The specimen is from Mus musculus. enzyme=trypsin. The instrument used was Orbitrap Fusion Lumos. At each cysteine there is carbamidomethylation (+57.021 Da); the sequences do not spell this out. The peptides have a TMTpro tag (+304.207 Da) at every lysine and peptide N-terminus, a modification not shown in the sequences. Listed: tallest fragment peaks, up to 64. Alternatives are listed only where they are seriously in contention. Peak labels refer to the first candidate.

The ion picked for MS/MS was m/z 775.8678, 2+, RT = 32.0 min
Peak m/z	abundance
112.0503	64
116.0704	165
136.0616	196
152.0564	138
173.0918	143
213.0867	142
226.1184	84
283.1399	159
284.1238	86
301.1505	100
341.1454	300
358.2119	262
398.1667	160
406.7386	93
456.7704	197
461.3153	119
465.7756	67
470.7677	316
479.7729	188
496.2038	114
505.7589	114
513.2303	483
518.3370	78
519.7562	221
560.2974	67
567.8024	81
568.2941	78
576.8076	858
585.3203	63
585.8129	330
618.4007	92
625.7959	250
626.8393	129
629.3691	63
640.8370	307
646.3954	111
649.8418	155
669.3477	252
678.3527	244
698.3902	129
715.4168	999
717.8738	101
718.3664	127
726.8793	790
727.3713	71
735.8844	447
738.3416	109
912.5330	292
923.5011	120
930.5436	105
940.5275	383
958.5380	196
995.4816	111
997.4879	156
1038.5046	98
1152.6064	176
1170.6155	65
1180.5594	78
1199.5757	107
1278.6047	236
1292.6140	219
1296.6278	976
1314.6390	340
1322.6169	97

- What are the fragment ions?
  116.0704	y1 +P
173.0918	y2 +G
301.1505	y3 +Q
513.2303	y5 +PD
738.3416	y7 +PQ
461.3153	b1 +R
518.3370	b2 +G
646.3954	b3 +Q
1038.5046	b6 +S[+79.9663]PQ
519.7562	b6 2+
625.7959	b8 2+ +PD
283.1399	y3-H2O
284.1238	y3-NH3
398.1667	y4-H2O
496.2038	y5-NH3
629.3691	b3-NH3
715.4168	b4-H3PO4
406.7386	b5-H3PO4 2+
940.5275	b6-H3PO4
470.7677	b6-H3PO4 2+
1152.6064	b8-H3PO4
576.8076	b8-H3PO4 2+
640.8370	b9-H3PO4 2+
669.3477	b10-H3PO4 2+
618.4007	a3
726.8793	parent-H3PO4 2+
213.0867	int(PD)
226.1184	int(PQ)
341.1454	int(QPD)

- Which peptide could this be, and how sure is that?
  {"RGQS[+79.9663]PQPDQGP": "firm, 99%"}